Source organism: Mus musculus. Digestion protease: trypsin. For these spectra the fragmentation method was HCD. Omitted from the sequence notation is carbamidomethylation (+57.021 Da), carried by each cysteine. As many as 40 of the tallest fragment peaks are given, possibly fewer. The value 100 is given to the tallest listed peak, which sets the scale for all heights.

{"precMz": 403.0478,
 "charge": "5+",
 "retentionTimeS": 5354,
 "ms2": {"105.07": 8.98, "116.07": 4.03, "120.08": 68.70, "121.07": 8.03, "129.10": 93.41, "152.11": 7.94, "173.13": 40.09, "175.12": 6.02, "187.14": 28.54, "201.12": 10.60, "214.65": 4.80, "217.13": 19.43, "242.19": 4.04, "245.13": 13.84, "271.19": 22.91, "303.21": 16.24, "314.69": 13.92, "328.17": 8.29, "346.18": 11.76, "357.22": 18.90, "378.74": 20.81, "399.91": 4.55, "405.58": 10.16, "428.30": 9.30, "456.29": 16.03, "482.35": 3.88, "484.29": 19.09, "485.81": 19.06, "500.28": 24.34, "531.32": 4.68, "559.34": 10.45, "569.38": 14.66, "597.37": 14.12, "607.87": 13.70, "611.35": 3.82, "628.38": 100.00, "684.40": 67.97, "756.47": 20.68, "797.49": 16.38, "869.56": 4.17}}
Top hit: ISIRVLDPFTIKPLDRK 0.98
Modified residues: none
Formula: C93H159N25O24
Theoretical neutral mass: 2010.1990 Da
Precursor mass error: +1.8 ppm
Share of listed intensity explained: 83%
From protein: Transketolase (Tkt, P40142)
Species: Mus musculus
Observed mass: 2010.203 Da
Order not fixed by the main ion series: I1-S2, I3-V5, L6-D7, L14-D15, R16-K17
Peaks accounted for: imm. F = 120.08 | y1-H2O = 129.10 | y2++ = 152.11 | a2 = 173.13 | b2 = 201.12 | internal PF-CO = 217.13 | internal IK = 242.19 | internal PF = 245.13 | y2 = 303.21 | y5++ = 314.69 | internal PFT-H2O = 328.17 | internal PFT = 346.18 | internal SIR = 357.22 | y6++ = 378.74 | y10+++ = 405.58 | internal SIRV = 456.29 | internal IRVL = 482.35 | internal RVLD = 484.29 | y8++ = 485.81 | y4 = 531.32 | y9++ = 559.34 | b5 = 569.38 | y10++ = 607.87 | y5-NH3 = 611.35 | y5 = 628.38 | internal PFTIKP = 684.40 | y6 = 756.47 | b7 = 797.49 | y7 = 869.56